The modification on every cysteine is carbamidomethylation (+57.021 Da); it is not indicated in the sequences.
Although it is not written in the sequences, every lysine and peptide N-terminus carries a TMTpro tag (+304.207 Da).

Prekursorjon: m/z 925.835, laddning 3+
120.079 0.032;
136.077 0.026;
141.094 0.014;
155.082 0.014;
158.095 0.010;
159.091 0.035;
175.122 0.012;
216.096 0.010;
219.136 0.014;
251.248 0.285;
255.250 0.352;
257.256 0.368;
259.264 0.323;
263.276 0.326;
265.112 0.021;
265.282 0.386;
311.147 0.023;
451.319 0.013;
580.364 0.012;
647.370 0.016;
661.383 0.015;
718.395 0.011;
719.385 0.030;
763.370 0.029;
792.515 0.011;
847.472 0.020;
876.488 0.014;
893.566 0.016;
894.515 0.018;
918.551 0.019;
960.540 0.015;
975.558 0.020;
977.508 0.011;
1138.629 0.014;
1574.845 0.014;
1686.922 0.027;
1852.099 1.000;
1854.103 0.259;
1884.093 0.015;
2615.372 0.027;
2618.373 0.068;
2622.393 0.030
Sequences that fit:
1. DNIACVILTFKEPFGTEGR, 90%
Modified residues: only the fixed ones; Formula: C112[13C]14H201N27[15N]4O36S; Matched intensity: 3%; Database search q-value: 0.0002; Stretches of unproven order: D1-I3, C5-V6, I7-K11, P13-G18
Ions assigned: immonium F = 120.079, y7 = 763.370, b3 = 647.370, b11 = 1884.093, y1 = 175.122, b6 = 977.508, b4 = 718.395, y1-NH3 = 158.095

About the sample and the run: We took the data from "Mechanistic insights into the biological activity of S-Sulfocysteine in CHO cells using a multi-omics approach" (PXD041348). Sample organism: Cricetulus griseus. Sample conditions: run type: fraction series; strain: CHO-K1 GS; material: cells; extract: tryptic peptides, high pH reversed-phase fraction; fraction: fraction 4. Digestion enzyme: trypsin. For these measurements the instrument was timsTOF Pro.